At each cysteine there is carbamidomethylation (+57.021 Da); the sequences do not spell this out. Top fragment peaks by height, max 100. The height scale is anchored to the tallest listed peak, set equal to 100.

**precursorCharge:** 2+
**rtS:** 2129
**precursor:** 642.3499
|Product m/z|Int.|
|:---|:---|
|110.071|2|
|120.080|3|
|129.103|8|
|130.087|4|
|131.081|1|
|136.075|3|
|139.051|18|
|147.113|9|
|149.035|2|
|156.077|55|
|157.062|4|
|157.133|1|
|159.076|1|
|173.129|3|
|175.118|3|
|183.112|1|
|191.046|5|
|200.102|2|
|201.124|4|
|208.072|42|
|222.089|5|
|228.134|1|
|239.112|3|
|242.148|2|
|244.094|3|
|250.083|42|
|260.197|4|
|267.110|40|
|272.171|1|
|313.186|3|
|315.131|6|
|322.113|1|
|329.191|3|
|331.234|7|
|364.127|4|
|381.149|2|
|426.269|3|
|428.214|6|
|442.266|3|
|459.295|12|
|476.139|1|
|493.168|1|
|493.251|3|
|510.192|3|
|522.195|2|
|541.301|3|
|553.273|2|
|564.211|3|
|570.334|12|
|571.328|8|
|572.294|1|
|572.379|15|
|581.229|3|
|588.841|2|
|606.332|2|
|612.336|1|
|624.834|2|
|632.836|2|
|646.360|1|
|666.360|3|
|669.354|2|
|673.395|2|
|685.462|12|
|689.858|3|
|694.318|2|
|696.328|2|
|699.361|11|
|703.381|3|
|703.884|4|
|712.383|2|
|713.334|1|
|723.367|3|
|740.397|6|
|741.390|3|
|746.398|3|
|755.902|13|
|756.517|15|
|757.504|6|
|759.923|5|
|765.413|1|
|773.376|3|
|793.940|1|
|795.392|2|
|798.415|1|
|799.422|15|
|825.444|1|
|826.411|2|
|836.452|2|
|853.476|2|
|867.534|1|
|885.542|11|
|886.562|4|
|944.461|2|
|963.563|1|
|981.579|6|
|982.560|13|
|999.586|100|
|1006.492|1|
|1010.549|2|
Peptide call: (+42.01)-NQNEALLQAIK - 99%
Elemental formula: C55H94N16O19; Theoretical neutral mass: 1282.6881 Da; Precursor error: -2.2 ppm; Explained intensity: 42%; Cleavages seen: 9 of 10; Organism: Homo sapiens; Measured neutral mass: 1282.685 Da; Residues the ladder does not order: E4-A5
Peak labels:
ion	m/z
y1-18	129.103
y1-17	130.087
y1	147.113
b1	157.062
y2	260.197
b2-18	267.110
LQA internal	313.186
NEA internal	315.131
y3	331.234
b3-18	381.149
ALLQ internal	426.269
NEAL internal	428.214
y4-17	442.266
y4	459.295
b4-18	510.192
y5	572.379
b5-18	581.229
y6	685.462
b6-18	694.318
y8-18	867.534
y8	885.542
y9-18	981.579
y9-17	982.560
y9	999.586
b9-18	1006.492

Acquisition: The material is from Homo sapiens. The proteins had been digested by trypsin. Fragment ions were generated by HCD.